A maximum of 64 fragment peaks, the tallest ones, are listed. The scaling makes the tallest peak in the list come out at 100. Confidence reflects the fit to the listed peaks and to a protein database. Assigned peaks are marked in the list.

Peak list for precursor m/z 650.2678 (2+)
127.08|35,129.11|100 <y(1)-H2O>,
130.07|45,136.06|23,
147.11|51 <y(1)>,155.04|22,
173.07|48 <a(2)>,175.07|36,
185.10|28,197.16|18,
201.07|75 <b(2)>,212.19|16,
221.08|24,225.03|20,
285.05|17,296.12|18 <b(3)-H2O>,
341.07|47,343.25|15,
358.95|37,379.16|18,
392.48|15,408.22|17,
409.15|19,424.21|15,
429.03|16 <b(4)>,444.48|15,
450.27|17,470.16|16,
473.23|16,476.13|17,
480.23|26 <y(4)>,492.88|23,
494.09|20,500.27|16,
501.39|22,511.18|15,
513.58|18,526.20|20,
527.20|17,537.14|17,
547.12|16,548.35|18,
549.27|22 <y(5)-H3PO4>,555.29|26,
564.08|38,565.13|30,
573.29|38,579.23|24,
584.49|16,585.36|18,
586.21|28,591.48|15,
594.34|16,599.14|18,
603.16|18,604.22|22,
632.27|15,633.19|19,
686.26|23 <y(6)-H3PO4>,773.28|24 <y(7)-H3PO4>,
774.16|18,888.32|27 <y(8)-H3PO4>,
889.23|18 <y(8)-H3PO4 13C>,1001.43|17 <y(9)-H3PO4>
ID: AEIDSHS[Phospho]FGEK (prob. 0.95)
Modified residues: phosphorylation on S7
Mass error: +2.3 ppm
Protein: BCL2/adenovirus E1B 19 kDa protein-interacting protein 3 (Bnip3, O55003)
Residues: 73-83
Measured neutral mass: 1298.521 Da
Residues the ladder does not order: A1-E2, I3-D4, S5-S7, F8-E10

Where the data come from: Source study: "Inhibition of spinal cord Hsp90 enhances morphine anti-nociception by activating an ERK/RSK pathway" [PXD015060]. Sampled organism(s): Mus musculus. Data were collected on Orbitrap Fusion Lumos. MS2 resolution: low (0.5 m/z tolerance).